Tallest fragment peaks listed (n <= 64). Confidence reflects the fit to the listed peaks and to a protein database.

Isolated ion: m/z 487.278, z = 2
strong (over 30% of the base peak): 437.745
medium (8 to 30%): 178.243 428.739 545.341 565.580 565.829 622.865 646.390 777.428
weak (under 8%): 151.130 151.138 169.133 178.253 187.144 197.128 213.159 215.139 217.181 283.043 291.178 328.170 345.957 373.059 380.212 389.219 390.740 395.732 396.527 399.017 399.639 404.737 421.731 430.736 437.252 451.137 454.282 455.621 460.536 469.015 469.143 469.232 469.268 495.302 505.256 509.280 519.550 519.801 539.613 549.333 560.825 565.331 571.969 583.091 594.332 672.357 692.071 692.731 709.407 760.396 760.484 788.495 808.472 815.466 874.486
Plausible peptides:
* VPMTSRLGL | 0.99
Chemical formula: C42H76N12O12S | Theoretical neutral mass: 972.5426 Da | Matched intensity: 50% | Measured neutral mass: 972.541 Da | Residues whose order the peaks leave open: S5-R6, L7-G8
Ion assignments: y5 (545.341), y6 (646.390), y7 (777.428), y7++ (389.219), y8 (874.486), y8++ (437.745), b2 (197.128), b3 (328.170), b6 (672.357), b8++ (421.731), y7-NH3 (760.396), y7-H2O++ (380.212), y8-H2O++ (428.739), a2 (169.133)

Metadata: Sample: Homo sapiens. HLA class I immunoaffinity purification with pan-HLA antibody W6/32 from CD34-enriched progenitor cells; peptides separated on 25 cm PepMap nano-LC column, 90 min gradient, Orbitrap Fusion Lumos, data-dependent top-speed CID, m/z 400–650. The workflow contained no protease digestion step. Fragmentation technique: CID.